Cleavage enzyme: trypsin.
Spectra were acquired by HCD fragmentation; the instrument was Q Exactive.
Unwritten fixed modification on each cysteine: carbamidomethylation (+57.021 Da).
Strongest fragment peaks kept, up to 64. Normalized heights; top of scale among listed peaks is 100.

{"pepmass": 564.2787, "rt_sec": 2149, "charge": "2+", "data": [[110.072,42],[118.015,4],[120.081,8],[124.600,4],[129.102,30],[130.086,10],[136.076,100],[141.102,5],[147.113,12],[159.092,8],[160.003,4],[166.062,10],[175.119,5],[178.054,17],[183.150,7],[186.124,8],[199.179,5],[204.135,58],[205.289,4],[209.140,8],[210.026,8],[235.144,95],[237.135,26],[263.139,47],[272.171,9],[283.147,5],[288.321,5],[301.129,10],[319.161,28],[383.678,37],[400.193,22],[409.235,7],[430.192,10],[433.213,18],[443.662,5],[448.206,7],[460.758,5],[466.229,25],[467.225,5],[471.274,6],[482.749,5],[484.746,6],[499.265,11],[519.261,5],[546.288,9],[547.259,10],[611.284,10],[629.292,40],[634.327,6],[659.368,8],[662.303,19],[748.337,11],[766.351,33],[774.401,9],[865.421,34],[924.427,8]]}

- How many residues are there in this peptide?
  The peptide has 9 residues.

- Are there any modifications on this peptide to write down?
  Yes. The peptide carries the following: deamidation on N7.

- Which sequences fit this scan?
  YVVHYFN(deam)GK - very high

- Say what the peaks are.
  imm H = 110.072; imm F = 120.081; y1-H2O = 129.102; y1-NH3 = 130.086; imm Y = 136.076; y1 = 147.113; y2-H2O = 186.124; y2 = 204.135; internal VH-CO = 209.140; a2 = 235.144; internal VH = 237.135; b2 = 263.139; internal HY = 301.129; y3 = 319.161; y6^2+ = 383.678; y7^2+ = 433.213; y4 = 466.229; a4 = 471.274; y8^2+ = 482.749; b4 = 499.265; y5 = 629.292; y6 = 766.351; y7 = 865.421; b7 = 924.427

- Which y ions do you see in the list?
  y1, y2, y3, y4, y5, y6, y7 and y8.

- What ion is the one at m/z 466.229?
  The signal at m/z 466.229 corresponds to y4, namely the last 4 residues (FNGK), charge 1+.

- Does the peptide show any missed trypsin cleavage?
  It has none.